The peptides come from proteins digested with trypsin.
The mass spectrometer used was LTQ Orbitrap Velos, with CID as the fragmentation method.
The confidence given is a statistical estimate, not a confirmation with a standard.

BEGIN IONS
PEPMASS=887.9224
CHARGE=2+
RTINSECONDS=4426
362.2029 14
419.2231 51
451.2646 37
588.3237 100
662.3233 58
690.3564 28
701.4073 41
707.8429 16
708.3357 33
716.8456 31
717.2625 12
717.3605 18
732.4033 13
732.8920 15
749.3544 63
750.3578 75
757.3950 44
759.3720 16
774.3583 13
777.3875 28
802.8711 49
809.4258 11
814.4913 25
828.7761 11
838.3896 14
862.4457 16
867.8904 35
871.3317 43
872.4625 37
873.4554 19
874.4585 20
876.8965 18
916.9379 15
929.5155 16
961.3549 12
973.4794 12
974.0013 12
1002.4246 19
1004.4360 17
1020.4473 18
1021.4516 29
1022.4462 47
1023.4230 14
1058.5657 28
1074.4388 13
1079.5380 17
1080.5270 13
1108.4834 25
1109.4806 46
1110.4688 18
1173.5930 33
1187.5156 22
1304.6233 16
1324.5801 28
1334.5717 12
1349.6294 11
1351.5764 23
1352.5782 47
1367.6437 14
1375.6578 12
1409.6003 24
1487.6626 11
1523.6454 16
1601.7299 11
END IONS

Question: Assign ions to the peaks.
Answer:
451.26	y3 +YIR
588.32	y4 +H
701.41	y5 +I
814.49	y6 +I
929.52	y7 +D
1058.57	y8 +E
1173.59	y9 +D
1304.62	y10 +M
716.85	y11 2+ +Q
774.36	y12 2+ +D
802.87	y13 2+ +G
838.39	y14 2+ +A
961.35	b9
1074.44	b10 +I
1187.52	b11 +I
1324.58	b12 +H
707.84	y11-H2O 2+
708.34	y11-NH3 2+

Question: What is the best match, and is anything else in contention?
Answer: VAGDQMDEDIIHYIR
P(correct): 0.99
Also possible: none close

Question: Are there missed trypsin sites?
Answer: The peptide contains none.

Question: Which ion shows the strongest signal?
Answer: The annotation at m/z 588.3237 is y4, which stands for the last 4 residues (HYIR), charge 1+.

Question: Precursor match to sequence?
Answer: The error is -3.0 ppm relative to the theoretical m/z of 887.9251.

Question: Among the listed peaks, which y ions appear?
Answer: y3, y4, y5, y6, y7, y8, y9, y10, y11, y12, y13 and y14.